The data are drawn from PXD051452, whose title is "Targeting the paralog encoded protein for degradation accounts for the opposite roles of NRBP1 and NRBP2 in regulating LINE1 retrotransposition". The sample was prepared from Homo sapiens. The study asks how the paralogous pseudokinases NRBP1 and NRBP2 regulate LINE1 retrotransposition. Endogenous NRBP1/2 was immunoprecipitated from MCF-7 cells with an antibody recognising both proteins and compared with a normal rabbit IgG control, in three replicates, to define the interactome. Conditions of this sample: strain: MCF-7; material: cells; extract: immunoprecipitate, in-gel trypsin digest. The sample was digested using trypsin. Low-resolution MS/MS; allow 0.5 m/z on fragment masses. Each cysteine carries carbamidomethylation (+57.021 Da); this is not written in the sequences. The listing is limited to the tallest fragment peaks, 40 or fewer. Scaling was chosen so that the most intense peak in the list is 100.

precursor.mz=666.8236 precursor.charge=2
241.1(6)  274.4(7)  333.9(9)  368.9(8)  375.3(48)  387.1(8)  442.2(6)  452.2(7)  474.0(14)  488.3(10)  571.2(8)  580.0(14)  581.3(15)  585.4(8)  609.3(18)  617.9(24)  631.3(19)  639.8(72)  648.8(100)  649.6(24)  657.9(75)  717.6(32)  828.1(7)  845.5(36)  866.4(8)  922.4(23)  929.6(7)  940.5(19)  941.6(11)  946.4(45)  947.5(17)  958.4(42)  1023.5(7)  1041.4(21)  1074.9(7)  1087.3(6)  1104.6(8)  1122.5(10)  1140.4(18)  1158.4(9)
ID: (+42.01)-ESQTQDNITVR - 80%
Neutral mass: 1331.633 Da
Matched peaks: 241.1: b2-H2O, 274.4: y2, 375.3: y3, 387.1: b3, 474.0: y8++, 488.3: b4 or y4, 581.3: y10++, 585.4: y5-NH3, 657.9: parent-H2O++, 717.6: y6, 845.5: y7, 929.6: y8-NH3, 940.5: b8-H2O, 941.6: b8-H2O 13C, 946.4: y8, 947.5: y8 13C, 958.4: b8, 1041.4: b9-H2O, 1140.4: b10-H2O, 1158.4: b10